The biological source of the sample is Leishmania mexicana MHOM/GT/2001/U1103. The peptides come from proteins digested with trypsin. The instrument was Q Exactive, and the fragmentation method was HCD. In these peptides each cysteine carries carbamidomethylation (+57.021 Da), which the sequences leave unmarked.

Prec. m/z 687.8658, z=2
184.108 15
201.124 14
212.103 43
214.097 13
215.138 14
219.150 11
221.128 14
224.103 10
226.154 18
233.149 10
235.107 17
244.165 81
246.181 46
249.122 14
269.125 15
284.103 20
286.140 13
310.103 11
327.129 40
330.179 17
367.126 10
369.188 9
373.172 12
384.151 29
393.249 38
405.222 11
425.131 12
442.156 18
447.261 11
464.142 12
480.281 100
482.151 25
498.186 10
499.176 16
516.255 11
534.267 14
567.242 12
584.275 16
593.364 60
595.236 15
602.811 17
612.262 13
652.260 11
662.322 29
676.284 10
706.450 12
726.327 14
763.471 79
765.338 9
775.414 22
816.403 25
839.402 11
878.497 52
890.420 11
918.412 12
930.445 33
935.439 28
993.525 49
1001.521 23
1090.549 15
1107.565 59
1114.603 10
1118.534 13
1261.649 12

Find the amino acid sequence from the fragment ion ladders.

Given a precursor m/z of 687.8658 and a charge of 2+, the neutral mass equals 1373.717 Da.

y ions in order from the C-terminus, measured from water plus a proton (19.018):
y2 246.181: +227.163 = a mass that would fit K + V
y3 393.249: +147.068 = F
y4 480.281: +87.032 = S
y5 593.364: +113.083 = L/I
y6 706.450: +113.086 = L/I
y7 763.471: +57.021 = G
y8 878.497: +115.026 = maybe D
y9 993.525: +115.028 = D
y10 1107.565: +114.040 = N
y12 1261.649: +154.084 = a mass that would fit G + P
From the end of the y ladder to the whole peptide (MH+): 113.08 = L/I

Together the steps give L[154.084 Da]ND[115.026 Da]GLLSF[227.163 Da], with each open stretch written as its mass. Leu and Ile weigh the same, so both are written L.

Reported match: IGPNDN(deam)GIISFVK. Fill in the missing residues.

154.084 Da is GP, whose residues add up to 154.074.
115.026 Da is N(deam), whose residues add up to 115.027.
227.163 Da is VK, whose residues add up to 227.163.
Calculated mass 1373.719 Da; observed 1373.717 Da.

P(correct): 0.99
Annotation: 184.11: internal PN-CO, 201.12: internal IS, 212.10: internal PN, 235.11: internal SF, 246.18: y2+, 269.13: internal GPN, 286.14: internal N(deam)GI, 327.13: internal PND, 384.15: internal GPND, 393.25: y3+, 442.16: internal PNDN(deam), 447.26: internal ISFV, 480.28: y4+, 499.18: internal PNDN(deam)G, 593.36: y5+, 595.24: b6-NH3+, 602.81: y11++, 612.26: b6+, 652.26: b7-NH3+, 706.45: y6+, 763.47: y7+, 765.34: b8-NH3+, 878.50: y8+, 993.53: y9+, 1090.55: y10-NH3+, 1107.57: y10+, 1261.65: y12+